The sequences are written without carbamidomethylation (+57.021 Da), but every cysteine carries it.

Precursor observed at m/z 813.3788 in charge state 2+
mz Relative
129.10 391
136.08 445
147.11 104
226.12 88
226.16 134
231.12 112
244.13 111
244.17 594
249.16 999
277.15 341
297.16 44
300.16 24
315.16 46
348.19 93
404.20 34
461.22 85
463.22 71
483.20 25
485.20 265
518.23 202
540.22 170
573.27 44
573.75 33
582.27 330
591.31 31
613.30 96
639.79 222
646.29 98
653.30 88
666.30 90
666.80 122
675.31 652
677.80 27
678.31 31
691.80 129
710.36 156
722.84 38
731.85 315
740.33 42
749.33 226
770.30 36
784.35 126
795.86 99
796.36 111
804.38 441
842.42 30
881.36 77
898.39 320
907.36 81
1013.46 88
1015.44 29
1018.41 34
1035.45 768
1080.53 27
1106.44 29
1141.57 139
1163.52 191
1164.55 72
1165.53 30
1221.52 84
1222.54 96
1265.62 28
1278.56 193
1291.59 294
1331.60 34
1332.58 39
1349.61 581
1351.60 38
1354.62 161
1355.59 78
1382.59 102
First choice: unidentified

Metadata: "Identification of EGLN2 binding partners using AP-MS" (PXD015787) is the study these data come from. The sample was sourced from Homo sapiens. The study seeks substrates of the prolyl hydroxylase EglN2 in triple negative breast cancer by trapping enzyme-substrate complexes with DMOG (plus hypoxia) treatment. GST-control or GST-EglN2 pull-downs from HIF-1α-depleted breast cancer cells, under normoxia or hypoxia + DMOG, were analysed by LC-MS/MS to find binding partners. The sample: material: cell lysate GST pull-down; extract: GST affinity purification, tryptic peptides. Enzyme used for proteolysis: trypsin. Acquisition details: instrument Q Exactive, fragmentation HCD.